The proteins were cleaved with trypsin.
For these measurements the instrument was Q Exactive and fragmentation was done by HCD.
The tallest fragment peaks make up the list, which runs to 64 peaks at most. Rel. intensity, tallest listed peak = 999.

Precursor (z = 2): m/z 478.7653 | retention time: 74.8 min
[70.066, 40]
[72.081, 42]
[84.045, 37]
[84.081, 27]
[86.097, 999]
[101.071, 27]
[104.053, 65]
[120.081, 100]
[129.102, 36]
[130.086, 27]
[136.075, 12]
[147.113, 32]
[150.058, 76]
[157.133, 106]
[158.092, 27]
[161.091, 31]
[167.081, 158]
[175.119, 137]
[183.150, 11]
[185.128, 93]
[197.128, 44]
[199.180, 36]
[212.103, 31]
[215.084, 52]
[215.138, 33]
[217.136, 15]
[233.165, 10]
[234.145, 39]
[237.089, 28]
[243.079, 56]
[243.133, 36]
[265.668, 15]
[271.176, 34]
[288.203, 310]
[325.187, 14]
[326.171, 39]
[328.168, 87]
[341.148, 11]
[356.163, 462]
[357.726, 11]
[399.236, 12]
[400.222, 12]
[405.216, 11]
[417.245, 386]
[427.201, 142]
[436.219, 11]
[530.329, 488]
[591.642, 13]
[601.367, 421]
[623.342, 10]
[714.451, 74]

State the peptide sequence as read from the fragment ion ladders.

With m/z 478.7653 and charge 2+, the precursor has a neutral mass of 955.516 Da.

We read the y series from the C-terminus, starting from water plus a proton (19.018):
y1 175.119: +156.101 = R
y2 288.203: +113.084 = L/I
y3 417.245: +129.042 = E
y4 530.329: +113.084 = L/I
y5 601.367: +71.038 = A
y6 714.451: +113.084 = L/I
Interval from the last y ion to the full peptide (MH+): 242.07 = unidentified residues

Reading from the N-terminal end, the b series starts at a proton (1.007):
b? 243.079: +242.072 = unidentified residues
b? 356.163: +113.084 = L/I
b? 427.201: +71.038 = A

Putting the steps together: {242.072}LALELR. This is not a full sequence. Read L as L or I.

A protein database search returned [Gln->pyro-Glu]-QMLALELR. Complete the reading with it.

- [Gln->pyro-Glu]-QM: calculated 242.073, observed 242.072
Total: 955.516 Da calculated, 955.516 Da from the precursor.

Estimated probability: 0.99
Ion assignments: 86.097 (imm L/I), 530.329 (y4), 356.163 (b3), 601.367 (y5), 417.245 (y3), 288.203 (y2), 427.201 (b4), 175.119 (y1), 157.133 (LA-CO internal), 185.128 (LA internal), 328.168 (a3), 714.451 (y6), 104.053 (imm M), 243.079 (b2), 215.084 (a2), 84.045 (a1), 243.133 (LE internal), 271.176 (y2-NH3), 215.138 (LE-CO internal), 101.071 (imm Q), 158.092 (y1-NH3), 265.668 (y4++), 400.222 (y3-NH3), 399.236 (y3-H2O), 357.726 (y6++)